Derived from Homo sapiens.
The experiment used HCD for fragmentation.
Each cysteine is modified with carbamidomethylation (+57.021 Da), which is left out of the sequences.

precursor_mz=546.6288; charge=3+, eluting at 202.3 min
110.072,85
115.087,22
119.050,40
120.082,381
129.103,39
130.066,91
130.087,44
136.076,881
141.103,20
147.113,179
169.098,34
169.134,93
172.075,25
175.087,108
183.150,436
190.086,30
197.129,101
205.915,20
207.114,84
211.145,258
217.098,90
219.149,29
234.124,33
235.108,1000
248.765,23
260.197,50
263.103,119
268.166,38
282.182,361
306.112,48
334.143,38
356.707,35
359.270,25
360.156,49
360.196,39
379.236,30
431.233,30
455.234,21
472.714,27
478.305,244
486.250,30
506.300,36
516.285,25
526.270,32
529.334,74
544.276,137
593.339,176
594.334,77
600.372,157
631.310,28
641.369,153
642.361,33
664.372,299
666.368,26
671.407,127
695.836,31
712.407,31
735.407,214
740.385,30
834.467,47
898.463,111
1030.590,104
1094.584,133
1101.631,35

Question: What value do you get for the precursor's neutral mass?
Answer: A neutral mass of 1636.865 Da follows from (m/z − 1.00728) × 3.

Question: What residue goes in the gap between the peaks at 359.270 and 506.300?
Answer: The separation is 147.030, consistent with methionine (M) with oxidation at residue mass 147.035.

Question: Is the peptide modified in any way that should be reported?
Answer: Yes, modified as follows: oxidation on M12.

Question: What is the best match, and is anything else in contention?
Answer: DFPIAPVYAASM(ox)VLK (confidence 99%)

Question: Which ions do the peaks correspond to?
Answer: 120.082 imm. F, 129.103 y1-H2O, 130.087 y1-NH3, 136.076 imm. Y, 141.103 internal-AP-CO, 147.113 y1, 169.098 internal-AP, 169.134 internal-PV-CO, 183.150 internal-PI-CO, 197.129 internal-PV, 211.145 internal-PI, 235.108 a2, 260.197 y2, 263.103 b2, 268.166 internal-APV, 282.182 internal-PIA, 306.112 internal-ASM(ox), 334.143 internal-SM(ox)V, 359.270 y3, 360.156 b3, 360.196 internal-M(ox)VL, 379.236 internal-PIAP, 455.234 b4-H2O, 478.305 internal-PIAPV, 506.300 y4, 516.285 a5, 526.270 b5-H2O, 529.334 y5-CH4SO, 544.276 b5, 593.339 y5, 600.372 y6-CH4SO, 641.369 internal-PIAPVY, 664.372 y6, 671.407 y7-CH4SO, 712.407 a7, 735.407 y7, 740.385 b7, 898.463 y8, 1030.590 y10-CH4SO, 1094.584 y10, 1101.631 y11-CH4SO